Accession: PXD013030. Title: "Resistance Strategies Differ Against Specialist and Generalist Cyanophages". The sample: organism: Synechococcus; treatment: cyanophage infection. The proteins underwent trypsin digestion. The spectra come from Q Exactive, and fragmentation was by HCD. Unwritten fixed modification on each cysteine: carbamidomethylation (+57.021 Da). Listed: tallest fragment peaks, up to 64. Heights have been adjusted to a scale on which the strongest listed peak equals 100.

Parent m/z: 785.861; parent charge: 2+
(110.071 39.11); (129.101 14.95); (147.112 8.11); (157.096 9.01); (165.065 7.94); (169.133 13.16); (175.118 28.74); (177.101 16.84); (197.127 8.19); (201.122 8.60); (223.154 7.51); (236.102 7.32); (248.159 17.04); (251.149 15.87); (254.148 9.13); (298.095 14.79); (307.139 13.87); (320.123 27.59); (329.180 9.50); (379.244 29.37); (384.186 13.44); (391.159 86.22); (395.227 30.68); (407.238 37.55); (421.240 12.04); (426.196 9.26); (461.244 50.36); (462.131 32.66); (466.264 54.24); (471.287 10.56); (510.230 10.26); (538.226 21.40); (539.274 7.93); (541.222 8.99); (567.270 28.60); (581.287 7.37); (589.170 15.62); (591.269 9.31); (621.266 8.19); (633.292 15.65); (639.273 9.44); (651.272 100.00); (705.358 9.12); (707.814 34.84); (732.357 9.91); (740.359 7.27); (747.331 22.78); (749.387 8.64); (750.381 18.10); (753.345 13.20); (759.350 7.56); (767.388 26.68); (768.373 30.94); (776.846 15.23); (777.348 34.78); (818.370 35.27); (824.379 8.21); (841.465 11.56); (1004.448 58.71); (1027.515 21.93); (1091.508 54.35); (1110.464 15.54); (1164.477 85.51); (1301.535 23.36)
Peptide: GVLHCWANGDGTQR
Conf.: almost certain
Other contenders: none found
Modifications: only the fixed ones; Monoisotopic mass: 1569.7107 Da; Share of listed intensity explained: 52%; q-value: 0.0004; Observed mass: 1569.707 Da
Marked peaks: H immonium = 110.07, a2 = 129.10, b2 = 157.10, y1 = 175.12, internal LH-CO = 223.15, internal LH = 251.15, internal HC = 298.10, a4 = 379.24, b4 = 407.24, y4 = 461.24, a5 = 539.27, b5 = 567.27, y6 = 633.29, y11++ = 651.27, y12++ = 707.81, y7 = 747.33, b6 = 753.35, p-H2O++ = 776.85, p-NH3++ = 777.35, y8 = 818.37, b7 = 824.38, y9 = 1004.45, b10 = 1110.46, y10 = 1164.48, y11 = 1301.54